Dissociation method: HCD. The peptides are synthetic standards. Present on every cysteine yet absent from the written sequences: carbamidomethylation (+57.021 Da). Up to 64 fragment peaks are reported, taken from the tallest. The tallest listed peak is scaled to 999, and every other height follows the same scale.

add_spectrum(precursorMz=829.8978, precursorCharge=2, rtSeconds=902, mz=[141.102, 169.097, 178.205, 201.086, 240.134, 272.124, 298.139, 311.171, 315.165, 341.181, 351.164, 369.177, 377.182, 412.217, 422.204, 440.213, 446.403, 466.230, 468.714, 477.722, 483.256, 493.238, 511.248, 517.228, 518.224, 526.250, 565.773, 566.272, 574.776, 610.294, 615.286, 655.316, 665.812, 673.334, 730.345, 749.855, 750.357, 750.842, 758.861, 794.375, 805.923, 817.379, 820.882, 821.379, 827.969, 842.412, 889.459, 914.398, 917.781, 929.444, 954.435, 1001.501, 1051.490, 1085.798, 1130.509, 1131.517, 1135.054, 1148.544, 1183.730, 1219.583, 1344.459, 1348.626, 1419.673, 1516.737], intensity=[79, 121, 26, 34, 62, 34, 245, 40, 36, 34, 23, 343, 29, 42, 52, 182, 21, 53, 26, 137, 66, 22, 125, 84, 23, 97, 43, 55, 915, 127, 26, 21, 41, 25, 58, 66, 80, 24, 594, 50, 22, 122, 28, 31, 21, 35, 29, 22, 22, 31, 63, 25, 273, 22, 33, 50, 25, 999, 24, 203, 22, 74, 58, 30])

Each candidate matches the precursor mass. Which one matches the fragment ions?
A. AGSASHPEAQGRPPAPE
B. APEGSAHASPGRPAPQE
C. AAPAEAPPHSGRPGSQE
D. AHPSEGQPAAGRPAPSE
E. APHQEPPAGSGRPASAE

Option C. The number of matched b and y ions is 2 for A, 3 for B, 23 for C, 1 for D and 2 for E.

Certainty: 0.99
Peak assignments:
141.10: internal AP-CO
169.10: internal AP
201.09: internal AE
240.13: b3
272.12: internal AEA
298.14: internal PAE
311.17: b4
369.18: internal APAE
412.22: a5
422.20: b5-H2O
440.21: b5
466.23: internal PAEAP
468.71: y9-H2O^2+
477.72: y9^2+
483.26: a6
493.24: b6-H2O
511.25: b6
517.23: y5
526.25: y10^2+
565.77: y11-H2O^2+
566.27: y11-NH3^2+
574.78: y11^2+
610.29: y12^2+
655.32: y6-H2O
665.81: y13-H2O^2+
673.33: y6
730.35: y7
749.86: y15-H2O^2+
750.36: y15-NH3^2+
758.86: y15^2+
794.38: y16^2+
817.38: y8
820.88: precursor-H2O^2+
821.38: precursor-NH3^2+
842.41: b9
929.44: b10
954.44: y9
1051.49: y10
1131.52: y11-NH3
1148.54: y11
1219.58: y12
1348.63: y13
1419.67: y14
1516.74: y15